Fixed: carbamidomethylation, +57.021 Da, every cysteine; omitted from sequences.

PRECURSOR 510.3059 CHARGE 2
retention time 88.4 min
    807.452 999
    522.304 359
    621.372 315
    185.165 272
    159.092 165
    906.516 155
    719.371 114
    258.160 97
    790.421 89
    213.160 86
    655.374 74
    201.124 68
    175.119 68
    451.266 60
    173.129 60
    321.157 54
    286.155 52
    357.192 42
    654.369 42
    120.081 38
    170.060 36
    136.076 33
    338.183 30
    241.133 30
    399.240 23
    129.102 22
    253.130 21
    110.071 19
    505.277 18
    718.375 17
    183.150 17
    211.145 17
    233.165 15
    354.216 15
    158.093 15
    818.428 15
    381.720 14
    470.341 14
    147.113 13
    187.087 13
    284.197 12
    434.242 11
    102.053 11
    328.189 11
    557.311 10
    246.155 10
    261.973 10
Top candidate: IVWVALYR
Estimated probability: 0.99
Lower-ranked matches: none
Modifications: none; Elemental formula: C51H78N12O10; Precursor error: +0.8 ppm; Share of listed intensity explained: 80%; Backbone bonds with an ion: 7 of 7; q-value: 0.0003; Protein: Uncharacterized protein (g.20615, A0A1B6FFZ1); Location: 63-70; Stretches of unproven order: none
Marked peaks:
    807.452 999 [y6]
    522.304 359 [y4]
    621.372 315 [y5]
    185.165 272 [a2]
    159.092 165 [imm(W)]
    906.516 155 [y7]
    719.371 114 [?]
    258.160 97 [int(VW-28)]
    790.421 89 [y6-17]
    213.160 86 [b2]
    655.374 74 [?]
    201.124 68 [?]
    175.119 68 [y1]
    451.266 60 [y3]
    173.129 60 [?]
    321.157 54 [y2-17]
    286.155 52 [int(VW)]
    357.192 42 [int(WVA)]
    654.369 42 [?]
    120.081 38 [?]
    170.060 36 [?]
    136.076 33 [imm(Y)]
    338.183 30 [y2]
    241.133 30 [?]
    399.240 23 [b3]
    129.102 22 [?]
    253.130 21 [?]
    110.071 19 [?]
    505.277 18 [y4-17]
    718.375 17 [?]
    183.150 17 [?]
    211.145 17 [?]
    233.165 15 [?]
    354.216 15 [?]
    158.093 15 [y1-17]
    818.428 15 [?]
    381.720 14 [?]
    470.341 14 [?]
    147.113 13 [?]
    187.087 13 [?]
    284.197 12 [int(VAL)]
    434.242 11 [y3-17]
    102.053 11 [?]
    328.189 11 [?]
    557.311 10 [?]
    246.155 10 [?]
    261.973 10 [?]

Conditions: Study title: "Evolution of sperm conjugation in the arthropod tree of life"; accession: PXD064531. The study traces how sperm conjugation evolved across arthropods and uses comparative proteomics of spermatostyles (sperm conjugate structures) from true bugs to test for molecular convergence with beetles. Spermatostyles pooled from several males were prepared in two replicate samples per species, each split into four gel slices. The sample: organism: Cuerna striata; material: spermatostyles (pooled from several males); extract: SDS-PAGE gel slice, in-gel tryptic digest; fraction: gel slice 3. The protease used was trypsin. The mass spectrometer used for acquisition was Orbitrap Fusion Lumos.